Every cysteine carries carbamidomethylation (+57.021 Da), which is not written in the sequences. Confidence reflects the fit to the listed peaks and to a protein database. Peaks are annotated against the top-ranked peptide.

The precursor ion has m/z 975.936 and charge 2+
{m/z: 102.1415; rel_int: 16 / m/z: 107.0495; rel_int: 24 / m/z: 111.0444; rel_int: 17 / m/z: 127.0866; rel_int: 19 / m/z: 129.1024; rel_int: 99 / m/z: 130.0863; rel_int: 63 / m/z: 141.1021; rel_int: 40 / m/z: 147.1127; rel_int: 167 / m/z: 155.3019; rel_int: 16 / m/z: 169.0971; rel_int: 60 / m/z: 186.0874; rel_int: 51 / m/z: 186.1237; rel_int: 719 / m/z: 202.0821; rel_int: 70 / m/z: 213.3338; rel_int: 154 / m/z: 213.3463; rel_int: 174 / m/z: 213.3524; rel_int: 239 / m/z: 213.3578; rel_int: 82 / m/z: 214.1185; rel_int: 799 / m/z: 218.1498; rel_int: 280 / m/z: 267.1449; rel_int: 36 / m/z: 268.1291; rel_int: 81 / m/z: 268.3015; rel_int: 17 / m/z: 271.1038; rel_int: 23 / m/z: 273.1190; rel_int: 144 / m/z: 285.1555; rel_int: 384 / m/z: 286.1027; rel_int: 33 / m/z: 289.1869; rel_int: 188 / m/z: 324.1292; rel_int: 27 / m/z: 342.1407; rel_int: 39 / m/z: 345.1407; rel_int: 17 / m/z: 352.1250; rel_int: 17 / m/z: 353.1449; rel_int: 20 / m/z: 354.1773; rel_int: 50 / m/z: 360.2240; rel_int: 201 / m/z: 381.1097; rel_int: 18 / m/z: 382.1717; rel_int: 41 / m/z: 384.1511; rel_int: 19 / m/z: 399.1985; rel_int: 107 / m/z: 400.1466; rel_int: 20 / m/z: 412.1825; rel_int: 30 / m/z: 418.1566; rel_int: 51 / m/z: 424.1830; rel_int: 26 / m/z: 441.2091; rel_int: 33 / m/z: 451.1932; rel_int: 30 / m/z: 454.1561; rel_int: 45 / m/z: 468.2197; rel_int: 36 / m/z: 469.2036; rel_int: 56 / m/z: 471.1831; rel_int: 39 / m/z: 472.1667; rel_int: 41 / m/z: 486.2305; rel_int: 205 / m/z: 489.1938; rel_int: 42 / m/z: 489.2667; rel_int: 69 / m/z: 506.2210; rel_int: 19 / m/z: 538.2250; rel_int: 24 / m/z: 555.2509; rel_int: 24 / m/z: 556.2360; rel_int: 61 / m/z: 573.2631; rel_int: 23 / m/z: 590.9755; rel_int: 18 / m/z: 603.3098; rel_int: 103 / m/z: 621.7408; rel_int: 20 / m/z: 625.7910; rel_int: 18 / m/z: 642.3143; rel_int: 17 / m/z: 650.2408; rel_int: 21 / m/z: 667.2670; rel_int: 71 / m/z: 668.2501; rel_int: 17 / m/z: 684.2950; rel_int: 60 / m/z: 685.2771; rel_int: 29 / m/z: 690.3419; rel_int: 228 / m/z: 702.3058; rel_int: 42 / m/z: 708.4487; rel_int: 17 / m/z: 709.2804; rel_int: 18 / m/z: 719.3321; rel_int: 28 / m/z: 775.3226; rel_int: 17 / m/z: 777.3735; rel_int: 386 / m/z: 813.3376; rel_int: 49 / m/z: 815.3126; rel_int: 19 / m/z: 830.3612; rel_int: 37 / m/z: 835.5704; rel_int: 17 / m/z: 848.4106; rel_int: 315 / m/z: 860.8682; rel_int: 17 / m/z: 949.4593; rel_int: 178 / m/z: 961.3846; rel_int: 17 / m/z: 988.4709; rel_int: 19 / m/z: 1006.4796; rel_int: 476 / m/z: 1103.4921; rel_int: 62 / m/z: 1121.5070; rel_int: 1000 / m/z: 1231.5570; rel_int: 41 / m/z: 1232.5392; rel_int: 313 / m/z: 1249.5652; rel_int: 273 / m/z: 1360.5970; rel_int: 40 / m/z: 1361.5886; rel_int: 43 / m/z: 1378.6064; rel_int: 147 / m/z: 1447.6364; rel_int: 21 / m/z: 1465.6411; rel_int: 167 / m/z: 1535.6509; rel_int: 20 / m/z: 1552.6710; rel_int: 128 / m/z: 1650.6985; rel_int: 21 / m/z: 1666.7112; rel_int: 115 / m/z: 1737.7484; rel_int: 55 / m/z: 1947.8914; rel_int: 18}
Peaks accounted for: 147.11 y1 +K; 218.15 y2 +A; 289.19 y3 +A; 360.22 y4 +A; 489.27 y5 +E; 603.31 y6 +N; 690.34 y7 +S; 777.37 y8 +S; 848.41 y9 +A; 949.46 y10 +T; 1006.48 y11 +G; 1121.51 y12 +N(+0.98); 1249.57 y13 +Q; 1378.61 y14 +E; 1465.64 y15 +S; 1552.67 y16 +S; 1666.71 y17 +N; 1737.75 y18 +A; 214.12 b2 +NV; 285.16 b3 +A; 399.20 b4 +N; 486.23 b5 +S; 573.26 b6 +S; 702.31 b7 +E; 830.36 b8 +Q; 129.10 y1-H2O; 130.09 y1-NH3; 988.47 y11-H2O; 1103.49 y12-H2O; 1231.56 y13-H2O; 1232.54 y13-NH3; 1360.60 y14-H2O; 1361.59 y14-NH3; 1447.64 y15-H2O; 1535.65 y16-NH3; 860.87 y18-NH3++; 267.14 b3-H2O; 268.13 b3-NH3; 382.17 b4-NH3; 468.22 b5-H2O; 469.20 b5-NH3; 555.25 b6-H2O; 556.24 b6-NH3; 684.30 b7-H2O; 685.28 b7-NH3; 813.34 b8-NH3; 186.12 a2; 186.09 int AN; 202.08 int NS; 273.12 int ANS; 345.14 int SEQ; 418.16 int NSSE
Suggested sequence: NVANSSEQN(+0.98)GTASSNEAAAK - 0.99
Mods: deamidation on N9; Theoretical neutral mass: 1949.8563 Da; Intensity explained: 82%; Bond coverage: 18 of 19; Neutral mass: 1949.857 Da

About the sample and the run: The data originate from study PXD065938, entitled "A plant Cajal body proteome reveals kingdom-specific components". The biological source of the sample is Nicotiana benthamiana. The sample: material: leaf; extract: streptavidin-enriched biotinylated proteins; treatment: biotin labelling; method: Q Exactive HF, top7; pooled peak list. Digestion of the proteins employed trypsin. Multiply charged fragments may be listed at their singly charged m/z, since the data were charge-deconvoluted.